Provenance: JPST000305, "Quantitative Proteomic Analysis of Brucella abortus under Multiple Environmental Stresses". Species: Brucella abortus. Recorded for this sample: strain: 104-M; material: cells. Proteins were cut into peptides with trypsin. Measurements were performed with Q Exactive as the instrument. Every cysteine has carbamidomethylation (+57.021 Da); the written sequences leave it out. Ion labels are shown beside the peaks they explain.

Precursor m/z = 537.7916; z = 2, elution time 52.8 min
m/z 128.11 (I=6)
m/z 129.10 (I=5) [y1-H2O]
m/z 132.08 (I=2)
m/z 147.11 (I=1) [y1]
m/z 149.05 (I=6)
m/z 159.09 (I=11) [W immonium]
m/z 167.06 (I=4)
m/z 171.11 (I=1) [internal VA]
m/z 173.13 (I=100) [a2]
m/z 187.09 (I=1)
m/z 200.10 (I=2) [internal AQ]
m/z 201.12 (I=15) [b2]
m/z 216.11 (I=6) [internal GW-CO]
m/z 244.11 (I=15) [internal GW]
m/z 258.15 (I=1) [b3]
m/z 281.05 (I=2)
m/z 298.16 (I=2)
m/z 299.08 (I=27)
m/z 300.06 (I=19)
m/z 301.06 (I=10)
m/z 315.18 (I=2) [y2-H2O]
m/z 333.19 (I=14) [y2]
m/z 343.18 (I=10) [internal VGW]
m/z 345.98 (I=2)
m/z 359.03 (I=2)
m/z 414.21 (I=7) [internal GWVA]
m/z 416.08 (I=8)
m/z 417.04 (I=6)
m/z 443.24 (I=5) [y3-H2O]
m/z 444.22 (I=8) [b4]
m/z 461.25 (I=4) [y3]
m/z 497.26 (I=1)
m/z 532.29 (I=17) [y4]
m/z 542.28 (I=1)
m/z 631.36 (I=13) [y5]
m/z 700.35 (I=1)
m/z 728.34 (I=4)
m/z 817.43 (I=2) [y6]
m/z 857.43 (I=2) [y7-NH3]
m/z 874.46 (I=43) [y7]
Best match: TVGWVAQWK
Posterior probability: 99%
Other possibilities: nothing close
Modifications: none | Formula: C52H75N13O12 | Theoretical neutral mass: 1073.5658 Da | Matched intensity: 74% | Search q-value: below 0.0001 | Protein: Citrate synthase (gltA, Q57CZ1) | Species: Brucella abortus | Measured neutral mass: 1073.569 Da | Residues whose order the peaks leave open: T1-V2